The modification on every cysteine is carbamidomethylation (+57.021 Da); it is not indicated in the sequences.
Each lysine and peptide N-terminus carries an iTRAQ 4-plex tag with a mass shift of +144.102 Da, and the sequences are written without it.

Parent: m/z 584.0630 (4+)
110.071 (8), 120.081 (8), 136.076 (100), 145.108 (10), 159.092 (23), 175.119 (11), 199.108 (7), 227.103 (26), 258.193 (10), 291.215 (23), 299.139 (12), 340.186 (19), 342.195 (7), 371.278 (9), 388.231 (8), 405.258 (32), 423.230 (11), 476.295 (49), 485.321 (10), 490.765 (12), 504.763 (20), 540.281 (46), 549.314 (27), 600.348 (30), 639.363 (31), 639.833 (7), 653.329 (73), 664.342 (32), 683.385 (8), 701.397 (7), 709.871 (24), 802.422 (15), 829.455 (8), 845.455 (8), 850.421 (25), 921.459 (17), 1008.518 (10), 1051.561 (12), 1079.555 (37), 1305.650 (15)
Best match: RHPYFYAPELLYYANK
How sure: 99%
Modified residues: only the fixed ones; Chemical formula: C108[13C]6H161N25[15N]2O26; Monoisotopic mass: 2332.2248 Da; Error: -0.8 ppm; Intensity explained: 70%; Cleavages seen: 10 of 15; Protein: Albumin (ALB, P02769); Species: Bos taurus; Order not shown by the fragments: R1-F5, P8-E9
Assignments:
110.07 → Imm-H
120.08 → Imm-F
136.08 → Imm-Y
145.11 → cleaved tag
199.11 → int PE-CO
227.10 → int PE
291.22 → y1
340.19 → int PEL
388.23 → y2-NH3
405.26 → y2
423.23 → b5²⁺
476.30 → y3
504.76 → b6²⁺
540.28 → b7²⁺
639.36 → y4
653.33 → b9²⁺
709.87 → b10²⁺
802.42 → y5
845.46 → b5
1008.52 → b6
1051.56 → a7
1079.56 → b7
1305.65 → b9

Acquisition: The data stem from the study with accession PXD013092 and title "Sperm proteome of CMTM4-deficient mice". This sample is of Mus musculus origin. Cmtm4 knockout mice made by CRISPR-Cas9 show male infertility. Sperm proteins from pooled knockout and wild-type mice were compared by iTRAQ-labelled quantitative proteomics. Experimental condition: material: sperm; itraq mix: Cmtm4 knockout and wild type. The digesting enzyme was trypsin. The mass spectrometer used for acquisition was Q Exactive.